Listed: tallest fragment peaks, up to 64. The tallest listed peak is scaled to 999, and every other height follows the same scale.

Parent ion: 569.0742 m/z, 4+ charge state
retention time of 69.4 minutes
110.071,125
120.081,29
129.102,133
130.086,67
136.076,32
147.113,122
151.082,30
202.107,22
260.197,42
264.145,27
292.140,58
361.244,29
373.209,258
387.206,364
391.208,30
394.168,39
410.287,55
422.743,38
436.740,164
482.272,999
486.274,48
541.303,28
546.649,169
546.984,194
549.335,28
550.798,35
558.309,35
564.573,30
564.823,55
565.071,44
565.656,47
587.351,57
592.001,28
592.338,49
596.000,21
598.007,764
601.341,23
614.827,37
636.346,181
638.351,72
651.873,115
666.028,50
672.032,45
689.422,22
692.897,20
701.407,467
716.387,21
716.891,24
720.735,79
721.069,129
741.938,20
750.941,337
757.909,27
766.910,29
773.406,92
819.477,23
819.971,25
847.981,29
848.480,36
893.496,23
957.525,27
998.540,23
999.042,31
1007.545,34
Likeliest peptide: LPRDPGHVVEQLSRSLQTLK
Confidence: 99%
Chemical formula: C99H169N31O30; Monoisotopic mass: 2272.2652 Da; Mass error: +1.1 ppm; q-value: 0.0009; From protein: Neuronal pentraxin-2 (NPTX2, P47972); Position in protein: 116-135; Taxon: Homo sapiens; Observed mass: 2272.268 Da; Order not shown by the fragments: P2-D4, L12-R14, S15-Q17
Peak identities:
- immonium H, 110.071
- y1-H2O, 129.102
- y1-NH3, 130.086
- y1, 147.113
- y2, 260.197
- internal PGH, 292.140
- y3, 361.244
- b7^2, 387.206
- internal PGHV, 391.208
- b8^2, 436.740
- b4, 482.272
- b9^2, 486.274
- y14^3, 546.649
- y14^3 13C, 546.984
- b10^2, 550.798
- p-H2O^4, 564.573
- p-H2O^4 13C, 564.823
- p-H2O^4 13C2, 565.071
- y15^3, 565.656
- y10^2, 587.351
- y16^3, 598.007
- b11^2, 614.827
- b6, 636.346
- b17^3, 638.351
- y11^2, 651.873
- b18^3, 672.032
- y6, 689.422
- y12-NH3^2, 692.897
- y12^2, 701.407
- y19^3, 720.735
- y19^3 13C, 721.069
- y13-H2O^2, 741.938
- y13^2, 750.941
- b7, 773.406
- y14^2, 819.477
- y14^2 13C, 819.971
- y15^2, 847.981
- y15^2 13C, 848.480
- b18-H2O^2, 998.540
- b18-H2O^2 13C, 999.042
- b18^2, 1007.545

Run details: Species: Homo sapiens. Sample conditions: material: brain tumor tissue; clinical group: medulloblastoma; extract: HLA class II immunoprecipitation (Tü39 and L243). Proteolytic digestion was not part of the sample preparation. MS/MS on Orbitrap Fusion Lumos, fragmentation by HCD.